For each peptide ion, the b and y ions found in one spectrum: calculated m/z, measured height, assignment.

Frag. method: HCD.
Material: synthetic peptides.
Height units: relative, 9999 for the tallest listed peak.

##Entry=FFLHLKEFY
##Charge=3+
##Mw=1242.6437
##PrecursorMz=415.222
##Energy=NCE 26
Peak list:
182.081	3300 [y1]
273.147	400 [b4++]
295.144	900 [b2]
329.150	800 [y2]
393.737	200 [b6++]
418.719	5698 [y6++]
458.258	1500 [b7++]
475.261	4799 [y7++]
531.792	900 [b8++]
545.287	400 [b4]
548.795	9999 [y8++]
586.287	1000 [y4]
658.371	300 [b5]
699.371	1800 [y5]
786.466	200 [b6]
836.430	1600 [y6]
915.509	800 [b7]
949.514	100 [y7]

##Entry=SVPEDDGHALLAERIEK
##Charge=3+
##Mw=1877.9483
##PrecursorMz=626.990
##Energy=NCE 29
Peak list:
147.113	555 [y1]
187.108	1480 [b2]
276.155	370 [y2]
521.816	185 [y9++]
545.341	370 [y4]
590.346	185 [y10++]
618.857	740 [y11++]
674.383	370 [y5]
676.370	740 [y12++]
733.884	3147 [y13++]
745.420	1666 [y6]
798.405	2961 [y14++]
846.931	9999 [y15++]
858.504	1480 [y7]
971.588	925 [y8]
1042.625	740 [y9]
1236.706	370 [y11]

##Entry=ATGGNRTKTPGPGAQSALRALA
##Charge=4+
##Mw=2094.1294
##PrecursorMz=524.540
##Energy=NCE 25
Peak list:
173.092	2900 [b2]
203.139	300 [y2]
272.184	200 [y5++]
307.703	400 [y6++]
351.219	800 [y7++]
380.204	200 [b12+++]
393.714	200 [b8++]
399.211	500 [b13+++]
415.248	900 [y8++]
422.890	1500 [b14+++]
430.277	1600 [y4]
444.238	800 [b9++]
465.576	1500 [b15+++]
494.587	1300 [b16+++]
521.275	1200 [b11++]
527.804	200 [y11++]
543.361	6899 [y5]
556.315	1600 [y12++]
598.313	2500 [b13++]
604.841	400 [y13++]
607.994	1300 [b19+++]
614.398	4499 [y6]
622.682	700 [y19+++]
631.673	5698 [b20+++]
633.831	8398 [b14++]
641.689	3701 [y20+++]
669.368	5000 [b21+++]
675.371	1400 [y21+++]
697.860	3999 [b15++]
701.430	9999 [y7]
741.376	1700 [b16++]
776.895	900 [b17++]
829.489	700 [y8]
887.469	300 [b9]

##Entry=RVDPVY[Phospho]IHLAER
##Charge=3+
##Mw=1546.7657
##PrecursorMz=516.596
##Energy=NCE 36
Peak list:
175.119	2800 [y1]
256.177	600 [b2]
304.162	600 [y2]
313.174	3501 [y5++]
369.716	300 [y6++]
371.204	9999 [b3]
375.199	4599 [y3]
405.681	800 [b6++]
468.257	2199 [b4]
488.283	8998 [y4]
491.231	900 [y7++]
530.752	1400 [b8++]
540.766	500 [y8++]
567.325	6801 [b5]
587.294	300 [b9++]
589.292	1800 [y9++]
625.342	6498 [y5]
738.426	1899 [y6]
810.355	3701 [b6]
923.439	2300 [b7]
981.455	1800 [y7]
1060.498	100 [b8]
1080.524	400 [y8]
1177.577	300 [y9]

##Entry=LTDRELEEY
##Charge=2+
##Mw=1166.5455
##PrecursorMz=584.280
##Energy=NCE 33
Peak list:
182.081	7597 [y1]
215.139	700 [b2]
308.158	100 [b5++]
311.124	300 [y2]
429.222	200 [b7++]
486.267	800 [b4]
615.310	2500 [b5]
728.394	3200 [b6]
838.394	500 [y6]
857.436	9999 [b7]
953.421	2199 [y7]
986.479	5898 [b8]
1054.469	2099 [y8]

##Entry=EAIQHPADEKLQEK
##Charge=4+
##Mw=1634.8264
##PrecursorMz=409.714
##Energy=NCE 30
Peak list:
147.113	1000 [y1]
201.087	200 [b2]
259.153	200 [y4++]
276.155	900 [y2]
323.200	700 [y5++]
353.189	1000 [y9+++]
387.721	3701 [y6++]
398.875	1300 [y10+++]
404.214	900 [y3]
441.561	400 [y11+++]
442.230	100 [b4]
445.235	700 [y7++]
479.256	800 [y12+++]
480.753	1000 [y8++]
502.935	200 [y13+++]
517.298	2900 [y4]
529.280	9999 [y9++]
597.809	1700 [y10++]
645.393	600 [y5]
661.839	200 [y11++]
774.436	400 [y6]
889.463	800 [y7]
960.500	700 [y8]
1057.552	800 [y9]

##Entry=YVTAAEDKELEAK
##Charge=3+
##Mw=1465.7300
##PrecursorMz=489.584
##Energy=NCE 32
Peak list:
147.113	2106 [y1]
218.150	5263 [y2]
263.139	2632 [b2]
347.193	702 [y3]
359.211	175 [y6++]
364.187	175 [b3]
416.724	877 [y7++]
460.277	1228 [y4]
481.245	526 [y8++]
516.764	4736 [y9++]
552.283	3859 [y10++]
589.319	1228 [y5]
602.806	9999 [y11++]
652.341	1404 [y12++]
717.414	1053 [y6]
832.441	1578 [y7]
961.484	1404 [y8]
1032.521	2456 [y9]
1103.558	526 [y10]

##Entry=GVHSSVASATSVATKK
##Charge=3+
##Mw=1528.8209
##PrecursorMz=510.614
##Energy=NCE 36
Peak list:
147.113	3000 [y1]
157.097	300 [b2]
273.684	200 [y5++]
275.208	4399 [y2]
294.156	3100 [b3]
317.200	500 [y6++]
363.182	1200 [b8++]
367.724	1600 [y7++]
376.255	4599 [y3]
381.188	1800 [b4]
447.293	9198 [y4]
449.225	300 [b10++]
468.220	2500 [b5]
546.361	5400 [y5]
567.289	4199 [b6]
633.393	9999 [y6]
638.326	5000 [b7]
687.373	300 [y14++]
725.358	3701 [b8]
734.441	7997 [y7]
796.395	1500 [b9]
805.478	2700 [y8]
892.510	1999 [y9]
897.442	300 [b10]
963.547	400 [y10]